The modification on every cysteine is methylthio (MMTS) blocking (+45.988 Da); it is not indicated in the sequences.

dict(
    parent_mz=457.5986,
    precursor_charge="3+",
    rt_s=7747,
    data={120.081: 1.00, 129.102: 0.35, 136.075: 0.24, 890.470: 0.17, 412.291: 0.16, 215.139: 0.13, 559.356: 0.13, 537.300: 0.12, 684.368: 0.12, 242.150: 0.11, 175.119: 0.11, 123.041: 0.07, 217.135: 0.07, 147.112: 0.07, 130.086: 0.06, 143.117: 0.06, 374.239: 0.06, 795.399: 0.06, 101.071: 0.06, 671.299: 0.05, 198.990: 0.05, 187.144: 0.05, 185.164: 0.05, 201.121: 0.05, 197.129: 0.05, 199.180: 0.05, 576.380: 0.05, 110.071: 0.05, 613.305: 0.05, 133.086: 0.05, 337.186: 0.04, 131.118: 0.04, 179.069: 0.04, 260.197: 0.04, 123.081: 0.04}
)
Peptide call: KLLGFQFYNLK
Estimated probability: 0.99
Not ruled out: none
Modified residues: none
Molecular formula: C68H103N15O15
Theoretical neutral mass: 1369.7758 Da
Precursor mass error: -1.3 ppm
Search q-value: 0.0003
Protein's organism: Saccharomyces cerevisiae
Neutral mass: 1369.774 Da
Annotation:
101.071  Q immonium
120.081  F immonium
129.102  y(1)-H2O
130.086  y(1)-NH3
136.075  Y immonium
147.112  y(1)
260.197  y(2)
374.239  y(3)
412.291  b(4)
537.300  y(4)
559.356  b(5)
684.368  y(5)
795.399  y(6)-NH3

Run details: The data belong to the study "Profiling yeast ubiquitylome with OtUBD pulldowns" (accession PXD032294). The material is from Saccharomyces cerevisiae. The sample: material: whole cell lysate, affinity pulldown eluate; medium: YPD; time: mid-exponential phase. Cleaved with trypsin. Source instrument: Q Exactive.